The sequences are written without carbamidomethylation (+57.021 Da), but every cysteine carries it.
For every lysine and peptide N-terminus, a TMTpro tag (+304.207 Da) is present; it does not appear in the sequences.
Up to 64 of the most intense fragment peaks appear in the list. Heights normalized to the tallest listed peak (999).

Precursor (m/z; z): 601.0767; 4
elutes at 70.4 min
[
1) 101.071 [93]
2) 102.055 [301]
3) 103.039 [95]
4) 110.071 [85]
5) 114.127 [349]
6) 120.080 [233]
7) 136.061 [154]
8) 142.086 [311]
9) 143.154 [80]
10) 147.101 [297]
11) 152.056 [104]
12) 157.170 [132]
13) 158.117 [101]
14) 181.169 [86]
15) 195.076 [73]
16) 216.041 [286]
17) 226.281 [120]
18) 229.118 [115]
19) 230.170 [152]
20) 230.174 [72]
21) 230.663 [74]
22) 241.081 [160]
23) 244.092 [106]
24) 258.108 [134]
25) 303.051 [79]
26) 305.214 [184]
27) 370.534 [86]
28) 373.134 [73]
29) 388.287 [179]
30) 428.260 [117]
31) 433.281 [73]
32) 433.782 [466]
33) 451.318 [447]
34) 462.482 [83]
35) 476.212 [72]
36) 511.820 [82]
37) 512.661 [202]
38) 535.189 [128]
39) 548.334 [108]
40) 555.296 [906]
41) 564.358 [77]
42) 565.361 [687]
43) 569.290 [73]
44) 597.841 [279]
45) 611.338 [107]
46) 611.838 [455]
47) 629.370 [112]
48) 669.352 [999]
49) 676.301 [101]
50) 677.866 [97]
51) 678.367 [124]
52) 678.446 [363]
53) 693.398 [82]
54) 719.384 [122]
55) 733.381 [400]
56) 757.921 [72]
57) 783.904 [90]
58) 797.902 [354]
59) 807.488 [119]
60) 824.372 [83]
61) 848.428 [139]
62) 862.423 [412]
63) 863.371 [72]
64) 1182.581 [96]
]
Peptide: EKY[Phospho]IDQEELNK (probable, 95%)
Backbone bonds with an ion: 9 of 10
Order taken from the database: E1-K2
Peak identities: y1 at 451.318, y2 at 565.361, y3 at 678.446, y4 at 807.488, b2(2+) at 433.782, b3(2+) at 555.296, b4(2+) at 611.838, b5(2+) at 669.352, b6(2+) at 733.381, b7(2+) at 797.902, b8(2+) at 862.423, y2-17 at 548.334, internal ID at 229.118, internal DQ at 244.092, internal QE at 258.108, internal DQE at 373.134, immonium Q at 101.071, immonium E at 102.055, immonium Y(ph) at 216.041, intact tag at 305.214

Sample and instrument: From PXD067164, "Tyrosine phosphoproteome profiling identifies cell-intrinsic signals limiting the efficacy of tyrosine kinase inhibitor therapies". Material from Homo sapiens was analysed. The sample: material: cultured cancer cells; medium: RPMI-1640 with 10% FBS; extract: phosphotyrosine peptide immunoprecipitation then Fe-NTA enrichment. Proteolysis was carried out with trypsin. Acquired on Orbitrap Exploris 480 with HCD.